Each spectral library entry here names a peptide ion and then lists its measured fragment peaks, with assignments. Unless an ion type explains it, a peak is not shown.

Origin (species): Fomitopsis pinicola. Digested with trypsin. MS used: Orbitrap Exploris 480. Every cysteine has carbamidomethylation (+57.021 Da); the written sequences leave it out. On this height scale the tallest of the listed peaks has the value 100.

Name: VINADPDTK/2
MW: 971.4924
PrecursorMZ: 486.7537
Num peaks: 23
129.103 12 y1-H2O
130.087 4 y1-NH3
147.113 7 y1
158.093 4 internal-NA-CO
185.165 100 a2
186.088 13 internal-NA
213.088 5 internal-DP
213.160 23 b2
228.135 6 internal-IN
230.152 4 y2-H2O
248.160 44 y2
301.116 7 internal-NAD
314.135 8 internal-PDT
327.203 6 b3
328.116 4 internal-DPD
363.186 3 y3
442.231 8 y4-H2O
460.241 81 y4
575.270 7 y5
646.304 12 y6
743.324 9 y7-NH3
760.348 53 y7
873.436 11 y8
Assignment confidence: 99%